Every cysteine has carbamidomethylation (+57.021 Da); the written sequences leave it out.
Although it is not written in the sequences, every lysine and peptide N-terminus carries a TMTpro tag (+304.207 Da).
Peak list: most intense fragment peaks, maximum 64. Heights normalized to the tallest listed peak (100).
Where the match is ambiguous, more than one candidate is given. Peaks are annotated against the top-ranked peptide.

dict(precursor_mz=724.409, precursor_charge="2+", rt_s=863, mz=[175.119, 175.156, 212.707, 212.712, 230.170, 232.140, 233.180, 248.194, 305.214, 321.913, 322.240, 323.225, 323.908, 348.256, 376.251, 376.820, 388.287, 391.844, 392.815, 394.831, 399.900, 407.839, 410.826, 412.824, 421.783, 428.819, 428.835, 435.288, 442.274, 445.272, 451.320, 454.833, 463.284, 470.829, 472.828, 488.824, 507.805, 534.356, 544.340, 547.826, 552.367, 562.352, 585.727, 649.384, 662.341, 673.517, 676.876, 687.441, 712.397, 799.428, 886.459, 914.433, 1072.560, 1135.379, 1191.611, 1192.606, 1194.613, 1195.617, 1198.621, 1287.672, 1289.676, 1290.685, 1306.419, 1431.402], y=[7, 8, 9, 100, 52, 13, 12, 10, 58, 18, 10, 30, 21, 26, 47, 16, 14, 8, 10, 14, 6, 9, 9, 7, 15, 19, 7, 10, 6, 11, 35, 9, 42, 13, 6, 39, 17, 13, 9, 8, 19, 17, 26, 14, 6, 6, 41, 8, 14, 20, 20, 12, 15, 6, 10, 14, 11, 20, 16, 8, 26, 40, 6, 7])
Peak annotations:
  305.214 whole tag
  376.251 b1
  463.284 b2
  451.320 y1
  348.256 a1
  886.459 y5
  799.428 y4
  552.367 y2
  562.352 b3
  1072.560 y7
  712.397 y3
  649.384 b4
  534.356 a3
  445.272 b2-H2O
  435.288 a2
  544.340 b3-H2O
Proposed sequence: ASVSSCTK
Probability: 0.99
Calculated monoisotopic mass: 1446.7998 Da; Explained intensity: 32%; Backbone bonds with an ion: 7 of 7; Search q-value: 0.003; Source protein: 2-oxoglutarate dehydrogenase-like, mitochondrial (Ogdhl, D3ZQD3); Location: 99-106; Neutral mass: 1446.803 Da

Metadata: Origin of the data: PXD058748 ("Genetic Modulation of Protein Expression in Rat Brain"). Organism of origin: Rattus norvegicus. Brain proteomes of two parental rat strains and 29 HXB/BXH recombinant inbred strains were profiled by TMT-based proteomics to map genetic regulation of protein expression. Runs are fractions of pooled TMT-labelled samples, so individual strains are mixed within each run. Sample details: material: whole brain. Digestion: trypsin. Data were collected with HCD fragmentation on Orbitrap Fusion.